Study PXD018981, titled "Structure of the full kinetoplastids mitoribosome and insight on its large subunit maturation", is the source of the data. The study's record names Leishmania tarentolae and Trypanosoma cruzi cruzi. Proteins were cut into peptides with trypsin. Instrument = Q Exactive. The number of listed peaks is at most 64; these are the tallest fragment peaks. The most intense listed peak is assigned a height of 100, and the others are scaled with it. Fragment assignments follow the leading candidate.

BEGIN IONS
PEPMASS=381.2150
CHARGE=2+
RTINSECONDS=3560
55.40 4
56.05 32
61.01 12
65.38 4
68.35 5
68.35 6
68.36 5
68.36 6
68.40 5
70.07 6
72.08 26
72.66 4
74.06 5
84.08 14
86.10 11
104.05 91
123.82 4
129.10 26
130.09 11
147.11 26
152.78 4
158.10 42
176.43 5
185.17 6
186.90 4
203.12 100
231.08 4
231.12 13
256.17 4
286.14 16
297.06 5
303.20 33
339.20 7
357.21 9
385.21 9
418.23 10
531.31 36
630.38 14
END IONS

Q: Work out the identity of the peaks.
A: y1 at 147.11 | y3 at 303.20 | y4 at 418.23 | y5 at 531.31 | y6 at 630.38 | b2 at 231.12 | y1-H2O at 129.10 | y1-NH3 at 130.09 | a2 at 203.12 | internal LDG at 286.14 | internal VLDG at 385.21 | imm(V) at 72.08 | imm(K-NH3) at 84.08 | imm(L/I) at 86.10 | imm(M) at 104.05

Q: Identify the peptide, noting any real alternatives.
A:
1) MVLDGVK (99%)

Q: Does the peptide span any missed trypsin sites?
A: Missed sites: 0.

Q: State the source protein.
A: Trafficking protein particle complex subunit (C3747_97g160, A0A2V2WI27, Trypanosoma cruzi), residues 58 to 64.

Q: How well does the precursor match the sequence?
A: +0.2 ppm, based on a calculated m/z of 381.2149.

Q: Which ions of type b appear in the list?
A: b2.